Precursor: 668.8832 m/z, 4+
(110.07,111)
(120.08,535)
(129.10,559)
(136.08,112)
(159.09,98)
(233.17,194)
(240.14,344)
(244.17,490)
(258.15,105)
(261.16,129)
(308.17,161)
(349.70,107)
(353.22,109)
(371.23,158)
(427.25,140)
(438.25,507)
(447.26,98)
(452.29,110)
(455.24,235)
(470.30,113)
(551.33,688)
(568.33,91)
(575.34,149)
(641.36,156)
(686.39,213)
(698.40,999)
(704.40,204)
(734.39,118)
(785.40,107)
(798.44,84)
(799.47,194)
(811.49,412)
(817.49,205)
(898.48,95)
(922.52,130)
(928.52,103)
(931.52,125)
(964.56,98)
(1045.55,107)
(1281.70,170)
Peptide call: EKLVYAIFLKWPTSGQLFLGHPK
Conf.: 99%
Calculated monoisotopic mass: 2671.4890 Da
Error: +5.5 ppm
Cleavages seen: 14 of 22
Peak assignments: {"698.40": "y6", "551.33": "y5", "129.10": "y1-H2O", "120.08": "imm(F)", "438.25": "y4", "244.17": "y2", "811.49": "y7", "240.14": "b2-H2O", "455.24": "int. FLGH", "686.39": "b6-H2O", "817.49": "b7", "704.40": "b6", "233.17": "int. IF-CO", "799.47": "b7-H2O", "1281.70": "y12", "308.17": "int. LGH", "371.23": "b3", "641.36": "y12++", "575.34": "int. FLKW", "922.52": "y8-NH3", "261.16": "int. IF", "931.52": "b16++", "734.39": "y13++", "470.30": "b4", "136.08": "imm(Y)", "110.07": "imm(H)", "452.29": "b4-H2O", "353.22": "b3-H2O", "349.70": "y6++", "258.15": "b2", "928.52": "y16++", "447.26": "int. LVYA", "964.56": "b8", "159.09": "imm(W)", "798.44": "y14++"}

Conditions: Sample species: Homo sapiens. Proteolysis was carried out with trypsin. Precursor fragmentation: HCD.